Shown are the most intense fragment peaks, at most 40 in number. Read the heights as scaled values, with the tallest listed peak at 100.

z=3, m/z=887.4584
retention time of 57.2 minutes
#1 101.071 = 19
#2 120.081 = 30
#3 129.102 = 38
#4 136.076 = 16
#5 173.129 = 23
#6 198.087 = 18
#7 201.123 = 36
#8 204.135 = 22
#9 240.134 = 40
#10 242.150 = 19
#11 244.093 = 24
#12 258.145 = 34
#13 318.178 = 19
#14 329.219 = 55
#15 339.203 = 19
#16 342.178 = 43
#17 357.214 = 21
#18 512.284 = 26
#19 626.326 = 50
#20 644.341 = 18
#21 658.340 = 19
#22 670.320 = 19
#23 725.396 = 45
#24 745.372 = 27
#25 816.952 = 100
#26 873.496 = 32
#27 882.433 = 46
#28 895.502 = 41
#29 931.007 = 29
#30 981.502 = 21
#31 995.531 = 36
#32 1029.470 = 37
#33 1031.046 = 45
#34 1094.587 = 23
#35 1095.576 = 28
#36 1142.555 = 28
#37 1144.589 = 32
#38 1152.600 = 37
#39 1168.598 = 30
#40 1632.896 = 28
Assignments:
204.135  y2
658.340  y6
745.372  y7
882.433  y8
981.502  y9
1094.587  y10
1632.896  y15
816.952  y15(2+)
873.496  y16(2+)
931.007  y17(2+)
995.531  y18(2+)
1031.046  y19(2+)
1095.576  y20(2+)
1152.600  y21(2+)
201.123  b2
258.145  b3
357.214  b4
129.102  y1-18
240.134  b3-18
339.203  b4-18
173.129  a2
329.219  a4
242.150  int(LQ)
244.093  int(NE)
101.071  imm(Q)
Rank 1: VTGVNEAEDIPLQSILVHSPVEEGK, probability 90%
PTMs: none; Cleavages seen: 15 of 24; Source protein: DNA-directed RNA polymerase subunit beta (rpoB, A0ABT6T956); Protein positions: 332-356; Stretches of unproven order: V1-T2, P11-I15, P20-E23, G24-K25

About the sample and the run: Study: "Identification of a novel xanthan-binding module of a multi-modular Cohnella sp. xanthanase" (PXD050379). The sample analysed here came from Cohnella sp. Culture supernatants in LDS buffer, short NuPAGE run, in-gel trypsin digestion; nanoLC C18 110 min gradient on Q Exactive HF-X, positive DDA HCD; MaxQuant LFQ. Sample conditions: strain: 56 VKM B-36720; genome: JAZDQE000000000; material: culture supernatant (secretome); extract: in-gel tryptic digest. Proteins were digested with trypsin. Fragment ions were generated by HCD.